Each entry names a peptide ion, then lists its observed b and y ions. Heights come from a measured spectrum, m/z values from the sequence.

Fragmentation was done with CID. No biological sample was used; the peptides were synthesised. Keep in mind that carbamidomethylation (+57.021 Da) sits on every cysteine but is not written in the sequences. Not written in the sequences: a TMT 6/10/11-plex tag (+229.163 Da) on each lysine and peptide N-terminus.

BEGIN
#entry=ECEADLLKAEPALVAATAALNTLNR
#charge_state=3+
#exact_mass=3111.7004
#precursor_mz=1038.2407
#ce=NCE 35
359.213 | 3.0 = b1+; 503.294 | 2.0 = y4+; 519.243 | 2.0 = b2+; 558.312 | 2.0 = y11++; 617.337 | 6.0 = y5+; 648.286 | 7.0 = b3+; 709.392 | 33.0 = b8++; 719.323 | 3.0 = b4+;
730.421 | 8.0 = y6+; 744.910 | 31.0 = b9++; 748.433 | 1.0 = y15++; 801.458 | 12.0 = y7+; 809.432 | 100.0 = b10++; 834.350 | 38.0 = b5+; 857.958 | 6.0 = b11++; 872.495 | 14.0 = y8+;
893.477 | 20.0 = b12++; 947.434 | 7.0 = b6+; 950.018 | 54.0 = b13++; 973.543 | 18.0 = y9+; 999.553 | 37.0 = b14++; 1027.102 | 6.0 = y18++; 1044.580 | 15.0 = y10+; 1060.518 | 8.0 = b7+;
1070.590 | 20.0 = b16++; 1083.644 | 6.0 = y19++; 1115.617 | 33.0 = y11+; 1121.114 | 12.0 = b17++; 1140.186 | 52.0 = y20++; 1156.632 | 6.0 = b18++; 1192.151 | 17.0 = b19++; 1197.700 | 3.0 = y21++;
1214.685 | 24.0 = y12+; 1233.218 | 8.0 = y22++; 1248.693 | 8.0 = b20++; 1297.739 | 4.0 = y23++; 1305.714 | 6.0 = b21++; 1327.769 | 9.0 = y13+; 1356.238 | 2.0 = b22++; 1377.755 | 12.0 = y24++;
1398.806 | 3.0 = y14+; 1412.780 | 3.0 = b23++; 1417.776 | 3.0 = b8+; 1469.802 | 9.0 = b24++; 1488.813 | 2.0 = b9+; 1495.859 | 73.0 = y15+; 1617.856 | 10.0 = b10+; 1624.902 | 9.0 = y16+;
1695.939 | 9.0 = y17+
END

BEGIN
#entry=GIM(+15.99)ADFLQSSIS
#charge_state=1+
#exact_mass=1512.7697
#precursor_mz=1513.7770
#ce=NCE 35
547.311 | 4.6 = b3+; 618.348 | 4.6 = b4+; 733.375 | 52.9 = b5+; 880.444 | 31.0 = b6+; 993.528 | 51.7 = b7+; 1114.509 | 2.3 = y10+; 1121.586 | 81.6 = b8+; 1208.618 | 37.9 = b9+;
1295.650 | 50.6 = b10+; 1408.734 | 100.0 = b11+
END

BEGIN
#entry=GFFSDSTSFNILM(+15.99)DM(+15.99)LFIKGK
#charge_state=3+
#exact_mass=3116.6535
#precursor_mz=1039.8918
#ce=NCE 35
376.276 | 33.3 = y1+; 433.297 | 33.3 = y2+; 655.917 | 33.3 = y7++; 783.387 | 100.0 = b5+; 790.555 | 66.7 = y3+; 903.639 | 33.3 = y4+; 1050.708 | 33.3 = y5+; 1168.144 | 66.7 = y16++;
1310.827 | 66.7 = y7+; 1432.695 | 33.3 = b11+
END

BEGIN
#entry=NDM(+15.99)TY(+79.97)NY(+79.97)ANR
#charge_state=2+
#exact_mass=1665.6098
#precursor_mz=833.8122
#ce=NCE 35
289.162 | 4.0 = y2+; 344.213 | 18.0 = b1+; 359.139 | 1.0 = y5++; 360.199 | 7.0 = y3+; 459.240 | 100.0 = b2+; 603.229 | 11.0 = y4+; 606.275 | 15.0 = b3+; 662.209 | 3.0 = y9++;
707.323 | 10.0 = b4+; 717.272 | 15.0 = y5+; 950.353 | 8.0 = b5+; 960.301 | 13.0 = y6+; 1061.349 | 20.0 = y7+; 1064.396 | 8.0 = b6+; 1208.384 | 47.0 = y8+; 1307.425 | 6.0 = b7+;
1323.411 | 10.0 = y9+; 1378.463 | 7.0 = b8+; 1492.505 | 11.0 = b9+
END

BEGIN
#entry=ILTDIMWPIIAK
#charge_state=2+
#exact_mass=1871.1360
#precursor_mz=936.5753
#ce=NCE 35
343.254 | 8.0 = b1+; 376.276 | 24.0 = y1+; 447.313 | 23.0 = y2+; 456.338 | 15.0 = b2+; 557.386 | 7.0 = b3+; 560.397 | 33.0 = y3+; 658.386 | 2.0 = y9++; 672.413 | 100.0 = b4+;
673.481 | 80.0 = y4+; 708.910 | 3.0 = y10++; 770.534 | 94.0 = y5+; 785.497 | 40.0 = b5+; 916.538 | 58.0 = b6+; 956.613 | 31.0 = y6+; 1087.654 | 22.0 = y7+; 1102.617 | 45.0 = b7+;
1200.738 | 17.0 = y8+; 1315.765 | 4.0 = y9+; 1416.812 | 3.0 = y10+; 1425.838 | 6.0 = b10+; 1529.896 | 2.0 = y11+
END

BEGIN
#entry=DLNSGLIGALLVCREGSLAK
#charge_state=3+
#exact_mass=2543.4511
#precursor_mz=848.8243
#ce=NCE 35
345.197 | 44.6 = b1+; 376.276 | 30.8 = y1+; 447.313 | 29.2 = y2+; 458.281 | 18.5 = b2+; 495.301 | 4.6 = y7++; 560.397 | 15.4 = y3+; 572.324 | 29.2 = b3+; 575.316 | 9.2 = y8++;
624.850 | 10.8 = y9++; 647.429 | 13.8 = y4+; 659.356 | 13.8 = b4+; 681.392 | 15.4 = y10++; 704.450 | 49.2 = y5+; 716.378 | 36.9 = b5+; 737.934 | 10.8 = y11++; 773.453 | 13.8 = y12++;
801.964 | 58.4 = y13++; 829.462 | 66.2 = b6+; 833.493 | 35.4 = y6+; 856.490 | 10.8 = b14++; 858.506 | 26.1 = y14++; 915.048 | 12.3 = y15++; 921.011 | 32.3 = b15++; 942.546 | 40.0 = b7+;
943.558 | 67.7 = y16++; 949.522 | 6.2 = b16++; 987.074 | 64.6 = y17++; 989.594 | 4.6 = y7+; 993.038 | 20.0 = b17++; 999.567 | 20.0 = b8+; 1044.096 | 73.8 = y18++; 1049.580 | 32.3 = b18++;
1070.604 | 40.0 = b9+; 1085.099 | 49.2 = b19++; 1100.638 | 100.0 = y19++; 1149.625 | 30.8 = y8+; 1183.688 | 23.1 = b10+; 1248.693 | 12.3 = y9+; 1296.772 | 15.4 = b11+; 1361.777 | 10.8 = y10+;
1395.841 | 12.3 = b12+; 1474.861 | 4.6 = y11+; 1545.898 | 1.5 = y12+; 1555.872 | 1.5 = b13+; 1602.920 | 10.8 = y13+; 1716.004 | 3.1 = y14+
END

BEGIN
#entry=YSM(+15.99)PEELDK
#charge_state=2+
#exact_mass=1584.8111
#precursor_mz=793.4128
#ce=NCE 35
376.276 | 100.0 = y1+; 393.234 | 20.0 = b1+; 480.266 | 20.0 = b2+; 604.387 | 20.0 = y3+; 627.301 | 20.0 = b3+; 733.429 | 20.0 = y4+; 959.525 | 80.0 = y6+; 1210.550 | 60.0 = b8+
END